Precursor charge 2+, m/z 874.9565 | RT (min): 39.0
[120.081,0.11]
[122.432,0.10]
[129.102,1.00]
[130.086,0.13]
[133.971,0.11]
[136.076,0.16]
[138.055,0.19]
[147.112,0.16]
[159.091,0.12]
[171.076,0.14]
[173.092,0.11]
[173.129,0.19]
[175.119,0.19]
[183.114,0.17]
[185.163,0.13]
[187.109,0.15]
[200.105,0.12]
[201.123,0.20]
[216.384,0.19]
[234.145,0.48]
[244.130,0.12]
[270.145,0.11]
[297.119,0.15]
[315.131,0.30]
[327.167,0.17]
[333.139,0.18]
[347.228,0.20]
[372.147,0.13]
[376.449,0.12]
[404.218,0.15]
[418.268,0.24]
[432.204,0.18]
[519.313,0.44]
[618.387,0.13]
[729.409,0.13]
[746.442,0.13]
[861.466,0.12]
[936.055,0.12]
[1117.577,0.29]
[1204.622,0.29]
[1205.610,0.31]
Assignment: ISSTGVSGAQDQVTAISK
Conf.: firm, 99%
Modifications: none; Precursor error: +1.9 ppm; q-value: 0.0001; Neutral mass: 1747.898 Da; Order not shown by the fragments: I1-S2, S3-V6, G8-Q10
What each peak is: y1-18 = 129.102, y1-17 = 130.086, y1 = 147.112, TA internal = 173.092, a2 = 173.129, b2-18 = 183.114, VS internal = 187.109, b2 = 201.123, y2 = 234.145, GVS internal = 244.130, b3-18 = 270.145, AQD internal = 315.131, SSTG internal = 333.139, y3 = 347.228, y4 = 418.268, y5 = 519.313, y6 = 618.387, y7-17 = 729.409, y7 = 746.442, y8 = 861.466, y11 = 1117.577, y12 = 1204.622

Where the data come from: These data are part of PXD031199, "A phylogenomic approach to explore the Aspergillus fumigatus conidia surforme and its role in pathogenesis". Conditions of this sample: material: conidial surface peptides (trypsin shaving); medium: potato dextrose agar. Digested with trypsin. Spectra were acquired on Q Exactive HF.